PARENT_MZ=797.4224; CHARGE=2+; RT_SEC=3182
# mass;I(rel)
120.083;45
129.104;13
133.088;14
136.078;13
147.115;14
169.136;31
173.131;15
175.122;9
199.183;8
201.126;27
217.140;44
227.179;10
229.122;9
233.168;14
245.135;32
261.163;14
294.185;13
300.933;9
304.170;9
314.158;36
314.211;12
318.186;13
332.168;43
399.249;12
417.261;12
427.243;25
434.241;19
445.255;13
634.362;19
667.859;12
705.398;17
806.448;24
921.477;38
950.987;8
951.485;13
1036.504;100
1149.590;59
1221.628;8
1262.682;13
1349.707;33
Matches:
1) LMSLIDDTASISATR (confident)
Error: +14.0 ppm
Matched intensity: 72%
Bond coverage: 10 of 14
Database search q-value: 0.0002
Order not shown by the fragments: L1-M2, S10-I11, S12-T14
Identified fragments: y10 = 1036.504 | y11 = 1149.590 | a2 = 217.140 | b3 = 332.168 | y9 = 921.477 | b3-H2O = 314.158 | y13 = 1349.707 | b2 = 245.135 | internal SL = 201.126 | b4-H2O = 427.243 | y8 = 806.448 | y6 = 634.362 | y4 = 434.241 | y7 = 705.398 | internal SL-CO = 173.131 | b4 = 445.255 | y12 = 1262.682 | a4 = 417.261 | internal SLI = 314.211 | internal LI = 227.179 | a3 = 304.170 | y1 = 175.122 | internal ID = 229.122 | internal LI-CO = 199.183

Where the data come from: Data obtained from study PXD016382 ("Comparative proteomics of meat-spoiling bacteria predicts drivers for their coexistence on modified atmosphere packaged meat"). The sample: material: bacterial cells; medium: meat simulation medium; time: exponential growth phase. For digestion, trypsin was used. For these measurements the instrument was Q Exactive HF-X and fragmentation was done by HCD.